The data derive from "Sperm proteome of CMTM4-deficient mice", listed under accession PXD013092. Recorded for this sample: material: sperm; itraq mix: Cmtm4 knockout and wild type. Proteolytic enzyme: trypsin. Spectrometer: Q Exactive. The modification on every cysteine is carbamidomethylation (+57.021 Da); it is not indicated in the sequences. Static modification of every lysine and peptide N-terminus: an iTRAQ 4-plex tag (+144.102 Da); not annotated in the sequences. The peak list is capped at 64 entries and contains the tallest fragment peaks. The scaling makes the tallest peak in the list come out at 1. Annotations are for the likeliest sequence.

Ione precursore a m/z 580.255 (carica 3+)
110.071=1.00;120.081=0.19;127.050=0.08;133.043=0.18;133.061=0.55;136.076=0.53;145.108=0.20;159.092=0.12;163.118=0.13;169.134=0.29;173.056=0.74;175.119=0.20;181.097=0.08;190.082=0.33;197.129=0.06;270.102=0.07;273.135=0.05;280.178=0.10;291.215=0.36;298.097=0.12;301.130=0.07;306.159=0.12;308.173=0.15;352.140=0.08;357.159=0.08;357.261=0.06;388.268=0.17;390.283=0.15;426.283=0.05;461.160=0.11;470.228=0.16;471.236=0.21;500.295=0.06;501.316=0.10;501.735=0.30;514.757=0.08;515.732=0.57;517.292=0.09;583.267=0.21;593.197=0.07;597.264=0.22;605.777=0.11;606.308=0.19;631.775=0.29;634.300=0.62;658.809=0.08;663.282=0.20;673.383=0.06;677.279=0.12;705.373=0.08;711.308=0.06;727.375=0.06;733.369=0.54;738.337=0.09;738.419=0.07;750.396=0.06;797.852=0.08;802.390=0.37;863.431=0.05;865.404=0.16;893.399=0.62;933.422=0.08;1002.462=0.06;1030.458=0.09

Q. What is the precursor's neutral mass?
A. 1737.743 Da, where the mass equals 3 times (m/z − 1.00728).

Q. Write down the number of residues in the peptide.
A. 12 residues in total.

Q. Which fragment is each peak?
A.
133.061 → y1 +N
190.082 → y2 +G
308.173 → b1 +Y
471.236 → b2 +Y
634.300 → b3 +Y
733.369 → b4 +V
893.399 → b5 +C
1030.458 → b6 +H
515.732 → b6(2+)
597.264 → b7(2+) +Y
677.279 → b8(2+) +C
173.056 → y2-NH3
280.178 → a1
606.308 → a3
705.373 → a4
865.404 → a5
1002.462 → a6
169.134 → internal-PV-CO
197.129 → internal-PV
270.102 → internal-CH-CO
273.135 → internal-HY-CO
298.097 → internal-CH
301.130 → internal-HY
357.159 → internal-CPV
461.160 → internal-CHY
110.071 → immonium H
133.043 → immonium C(cam)
136.076 → immonium Y
145.108 → intact tag

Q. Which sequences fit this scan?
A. {"YYYVCHYCPVGN": 0.99}

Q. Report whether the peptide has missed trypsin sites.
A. None.

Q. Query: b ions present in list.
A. b1, b2, b3, b4, b5, b6, b7 and b8.